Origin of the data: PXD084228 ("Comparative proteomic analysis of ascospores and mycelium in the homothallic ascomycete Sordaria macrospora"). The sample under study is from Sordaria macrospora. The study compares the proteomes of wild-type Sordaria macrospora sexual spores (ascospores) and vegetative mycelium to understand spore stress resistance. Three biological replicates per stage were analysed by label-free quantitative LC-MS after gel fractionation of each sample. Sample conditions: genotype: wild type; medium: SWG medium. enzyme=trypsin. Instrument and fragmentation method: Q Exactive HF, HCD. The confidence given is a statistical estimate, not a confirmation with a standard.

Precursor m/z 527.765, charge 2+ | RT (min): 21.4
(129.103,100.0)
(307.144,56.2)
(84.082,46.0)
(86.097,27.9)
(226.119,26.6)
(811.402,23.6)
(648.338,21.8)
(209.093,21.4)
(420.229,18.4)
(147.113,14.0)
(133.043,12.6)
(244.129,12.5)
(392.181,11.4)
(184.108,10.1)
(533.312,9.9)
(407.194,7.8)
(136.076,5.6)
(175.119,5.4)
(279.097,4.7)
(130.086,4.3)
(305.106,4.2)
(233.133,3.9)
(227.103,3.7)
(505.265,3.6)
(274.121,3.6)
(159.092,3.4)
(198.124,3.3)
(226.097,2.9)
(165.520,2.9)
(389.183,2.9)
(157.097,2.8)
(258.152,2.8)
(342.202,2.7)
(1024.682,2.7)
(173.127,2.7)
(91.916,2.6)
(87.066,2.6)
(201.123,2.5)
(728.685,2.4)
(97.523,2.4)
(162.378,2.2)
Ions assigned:
147.113 y1 +K
307.144 y2 +C(+57.02)
420.229 y3 +L
533.312 y4 +I
648.338 y5 +D
811.402 y6 +Y
244.129 b2 +DK
407.194 b3 +Y
129.103 y1-H2O
130.086 y1-NH3
226.119 b2-H2O
227.103 b2-NH3
389.183 b3-H2O
274.121 int(LC(+57.02))
279.097 int(YD)
342.202 int(DIL)
392.181 int(YDI)
505.265 int(YDIL)
84.082 K-NH3 immonium
86.097 L/I immonium
133.043 C(cam) immonium
136.076 Y immonium
Top candidate: DKYDILC(+57.02)K, probability 99%
Modifications: carbamidomethylation on C7
Elemental formula: C46H75N11O15S
Monoisotopic mass: 1053.5165 Da
Matched intensity: 83%
Cleavages seen: 6 of 7
Protein's organism: Sordaria macrospora
Observed mass: 1053.515 Da
Stretches of unproven order: D1-K2